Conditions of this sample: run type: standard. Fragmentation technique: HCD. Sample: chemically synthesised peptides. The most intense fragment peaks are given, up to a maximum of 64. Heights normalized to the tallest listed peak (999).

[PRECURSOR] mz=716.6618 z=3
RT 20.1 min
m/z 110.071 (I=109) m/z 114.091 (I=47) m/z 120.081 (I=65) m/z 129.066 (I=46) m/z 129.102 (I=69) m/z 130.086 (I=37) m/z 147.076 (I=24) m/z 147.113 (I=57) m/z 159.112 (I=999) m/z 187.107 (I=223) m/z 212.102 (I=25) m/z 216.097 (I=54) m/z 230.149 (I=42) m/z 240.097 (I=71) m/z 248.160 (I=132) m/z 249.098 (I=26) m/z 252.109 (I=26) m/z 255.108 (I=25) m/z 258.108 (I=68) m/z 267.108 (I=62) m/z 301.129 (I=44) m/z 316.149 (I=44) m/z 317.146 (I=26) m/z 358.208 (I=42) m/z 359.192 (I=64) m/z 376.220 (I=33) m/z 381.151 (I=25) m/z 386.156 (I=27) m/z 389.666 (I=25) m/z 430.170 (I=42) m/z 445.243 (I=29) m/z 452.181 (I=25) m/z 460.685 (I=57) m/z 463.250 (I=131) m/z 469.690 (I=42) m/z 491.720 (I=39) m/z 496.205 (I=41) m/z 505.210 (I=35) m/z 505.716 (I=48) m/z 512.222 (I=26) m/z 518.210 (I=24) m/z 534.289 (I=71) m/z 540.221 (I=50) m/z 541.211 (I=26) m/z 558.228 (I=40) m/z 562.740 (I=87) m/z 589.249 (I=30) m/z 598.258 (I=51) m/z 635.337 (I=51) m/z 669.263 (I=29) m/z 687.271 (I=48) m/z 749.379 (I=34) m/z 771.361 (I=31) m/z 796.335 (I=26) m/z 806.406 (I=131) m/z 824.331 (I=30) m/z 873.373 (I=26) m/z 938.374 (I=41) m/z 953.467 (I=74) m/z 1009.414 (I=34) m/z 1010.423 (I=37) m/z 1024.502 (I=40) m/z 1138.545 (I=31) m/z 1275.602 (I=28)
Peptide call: SVEQYHEHNAFGNTASQTK
Conf.: confident
Also possible: none close
Mods: none; Precursor error: -1.5 ppm; Intensity explained: 81%; Precursor neutral mass: 2146.964 Da
Fragment annotation:
a2	159.11
b2	187.11
y2	248.16
y4	463.25
y8	806.41
immonium H	110.07
b9²⁺	562.74
y9	953.47
y5	534.29
int EQ-H2O	240.10
y1-H2O	129.10
int EQ	258.11
immonium F	120.08
y3-NH3	359.19
int HE	267.11
y1	147.11
int NT	216.10
b10²⁺	598.26
y6	635.34
b8²⁺	505.72
int YH	301.13
b3	316.15
y3-H2O	358.21
y2-H2O	230.15
int YHE	430.17
y10	1024.50
int EQYH	558.23
y1-NH3	130.09
b8	1010.42
y7	749.38
y3	376.22
y11	1138.55
y14²⁺	771.36
b10-H2O²⁺	589.25
y4-H2O	445.24
y12	1275.60
int HE-H2O	249.10
int HN	252.11
int SQT	317.15
b7	873.37
int EHN	381.15
int HEHN	518.21